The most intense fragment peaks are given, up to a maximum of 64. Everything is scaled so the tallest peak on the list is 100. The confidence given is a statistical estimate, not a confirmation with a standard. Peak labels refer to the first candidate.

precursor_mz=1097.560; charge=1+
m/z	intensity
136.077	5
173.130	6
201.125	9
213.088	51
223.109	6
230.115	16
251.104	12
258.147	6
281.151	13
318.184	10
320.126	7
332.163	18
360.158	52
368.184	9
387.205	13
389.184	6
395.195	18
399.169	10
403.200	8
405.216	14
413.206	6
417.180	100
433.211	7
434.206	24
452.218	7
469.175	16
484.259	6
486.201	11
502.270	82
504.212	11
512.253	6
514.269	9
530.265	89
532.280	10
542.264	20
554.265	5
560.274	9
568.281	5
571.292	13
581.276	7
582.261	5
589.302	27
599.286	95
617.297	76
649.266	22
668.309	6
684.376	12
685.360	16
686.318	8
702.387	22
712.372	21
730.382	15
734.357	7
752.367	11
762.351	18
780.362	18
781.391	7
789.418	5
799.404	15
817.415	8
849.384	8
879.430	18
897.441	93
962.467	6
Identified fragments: 281.151 y2; 368.184 y3; 685.360 y6; 897.441 y8; 201.125 b2; 413.206 b4; 560.274 b5; 617.297 b6; 730.382 b7; 817.415 b8; 879.430 y8-H2O; 542.264 b5-H2O; 599.286 b6-H2O; 712.372 b7-H2O; 799.404 b8-H2O; 962.467 b9-H2O; 173.130 a2; 532.280 a5; 589.302 a6; 702.387 a7; 789.418 a8; 258.147 internal-GIS; 318.184 internal-FGI; 320.126 internal-DFG; 360.158 internal-PDF; 405.216 internal-FGIS; 417.180 internal-PDFG; 433.211 internal-DFGI; 530.265 internal-PDFGI; 136.077 Imm-Y
Possible sequences:
1) SLPDFGISYV (confidence 0.99)
Modifications: none; Explained intensity: 62%; Bonds covered: 6 of 9; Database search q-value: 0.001; Organism: Homo sapiens

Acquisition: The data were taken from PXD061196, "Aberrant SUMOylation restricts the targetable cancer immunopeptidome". The sample derives from Homo sapiens. Sample conditions: strain: Karpas-1106P; material: cells (cell line); health: primary mediastinal large B-cell lymphoma; extract: HLA class-I bound peptides (W6/32 immunopurification). The spectra come from peptides that were not subjected to protease digestion. For these measurements the instrument was Q Exactive and fragmentation was done by HCD.